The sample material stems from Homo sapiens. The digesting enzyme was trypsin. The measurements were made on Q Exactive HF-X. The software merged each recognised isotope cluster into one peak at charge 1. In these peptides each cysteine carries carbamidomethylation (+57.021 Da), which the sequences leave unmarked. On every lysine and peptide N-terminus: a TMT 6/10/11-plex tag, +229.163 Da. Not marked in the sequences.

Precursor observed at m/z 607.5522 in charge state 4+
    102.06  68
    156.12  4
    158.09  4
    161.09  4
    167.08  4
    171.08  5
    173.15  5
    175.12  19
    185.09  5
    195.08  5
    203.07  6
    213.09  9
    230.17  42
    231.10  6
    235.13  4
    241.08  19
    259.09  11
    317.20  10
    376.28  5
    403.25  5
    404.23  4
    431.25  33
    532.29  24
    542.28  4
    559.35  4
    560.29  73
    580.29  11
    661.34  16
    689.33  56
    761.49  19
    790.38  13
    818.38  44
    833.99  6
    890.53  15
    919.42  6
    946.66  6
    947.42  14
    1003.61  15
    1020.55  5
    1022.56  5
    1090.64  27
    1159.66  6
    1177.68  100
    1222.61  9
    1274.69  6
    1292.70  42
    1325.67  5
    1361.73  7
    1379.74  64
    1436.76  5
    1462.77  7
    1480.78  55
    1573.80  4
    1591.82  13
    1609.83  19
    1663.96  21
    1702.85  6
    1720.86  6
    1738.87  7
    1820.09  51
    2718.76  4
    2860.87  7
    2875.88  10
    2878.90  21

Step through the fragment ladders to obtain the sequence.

The precursor appears at m/z 607.5522 with charge 4+; its neutral mass is 2426.180 Da.

Take water plus a proton (19.018) as the start and read the y series from the C-terminus:
y1 175.12: +156.10 = R
y3 404.23: +229.11 = a gap that fits Q + T (order open)
y4 761.49: +357.26 = K(+229.16)
y5 890.53: +129.04 = E
y6 1003.61: +113.08 = L/I
y7 1090.64: +87.03 = S
y8 1177.68: +87.04 = S
y9 1292.70: +115.02 = D
y10 1379.74: +87.04 = S
y11 1480.78: +101.04 = T
y12 1609.83: +129.05 = E
y13 1738.87: +129.04 = E
Going from the last y ion to the whole peptide (MH+): 688.32 = a stretch of undetermined residues

b-ion series, N-terminus onward, starting at 1.007 (a proton):
b1 317.20: +316.19 = S with the terminal +229.16
b2 431.25: +114.05 = N
b3 560.29: +129.04 = E
b4 689.33: +129.04 = E
b5 818.38: +129.05 = E
b6 947.42: +129.04 = E

So far the sequence reads SNEEEETSDSSLEK<229.11>R, with masses in place of the unread parts. L = Leu or Ile.

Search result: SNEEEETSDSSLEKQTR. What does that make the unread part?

QT weighs 229.106, for the gap of 229.11.
The whole peptide comes to 2426.181 Da, against 2426.180 measured.

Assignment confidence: almost certain
Peaks accounted for: y1 at 175.12; y3 at 404.23; y4 at 761.49; y5 at 890.53; y6 at 1003.61; y7 at 1090.64; y8 at 1177.68; y9 at 1292.70; y10 at 1379.74; y11 at 1480.78; y12 at 1609.83; y13 at 1738.87; y13³⁺ at 580.29; b1 at 317.20; b2 at 431.25; b3 at 560.29; b4 at 689.33; b5 at 818.38; b6 at 947.42; y1-NH3 at 158.09; y8-H2O at 1159.66; y9-H2O at 1274.69; y10-H2O at 1361.73; y11-H2O at 1462.77; y12-H2O at 1591.82; y13-H2O at 1720.86; b3-H2O at 542.28; a2 at 403.25; a3 at 532.29; a4 at 661.34; a5 at 790.38; a6 at 919.42; internal SD at 203.07; internal ET-H2O at 213.09; internal ET at 231.10; internal EE-H2O at 241.08; internal EE at 259.09; Imm-E at 102.06; intact tag at 230.17